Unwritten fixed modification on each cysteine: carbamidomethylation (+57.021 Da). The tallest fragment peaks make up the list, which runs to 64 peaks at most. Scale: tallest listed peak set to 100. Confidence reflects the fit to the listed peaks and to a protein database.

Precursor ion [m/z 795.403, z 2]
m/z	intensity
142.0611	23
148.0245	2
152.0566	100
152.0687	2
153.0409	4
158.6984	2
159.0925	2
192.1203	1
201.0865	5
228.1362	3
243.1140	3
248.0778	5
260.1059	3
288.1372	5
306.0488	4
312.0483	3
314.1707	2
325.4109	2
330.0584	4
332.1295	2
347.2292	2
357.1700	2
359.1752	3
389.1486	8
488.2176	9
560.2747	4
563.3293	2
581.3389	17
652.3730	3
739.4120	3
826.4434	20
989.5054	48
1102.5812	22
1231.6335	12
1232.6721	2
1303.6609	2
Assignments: 347.2292: y3 +TVK, 581.3389: y5 +PH, 652.3730: y6 +A, 739.4120: y7 +S, 826.4434: y8 +S, 989.5054: y9 +Y, 1102.5812: y10 +I, 1231.6335: y11 +E, 288.1372: b3 +VGM, 359.1752: b4 +A, 488.2176: b5 +E, 563.3293: y5-H2O, 201.0865: internal AE, 260.1059: internal GMA, 314.1707: internal AEI, 332.1295: internal MAE, 389.1486: internal GMAE
Best match: VGMAEIYSSAPHTVK (confidence 0.99)
Backbone bonds with an ion: 9 of 14
Source protein: Acetyl-CoA carboxylase (pod-2, H2L0M0)
Species: Caenorhabditis elegans
Measured neutral mass: 1588.791 Da
Residues whose order the peaks leave open: V1-M3, P11-H12, T13-K15

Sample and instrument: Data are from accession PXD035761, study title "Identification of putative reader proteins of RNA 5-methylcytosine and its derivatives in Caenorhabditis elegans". The specimen is from Caenorhabditis elegans. Sample conditions: material: whole worm lysate, RNA bait pulldown; time: gravid adult; medium: NGM plates with E. coli HB101. Enzyme: trypsin. The measurements were made on Q Exactive. Fragment m/z values are singly charged equivalents where a charge could be assigned, and as recorded otherwise.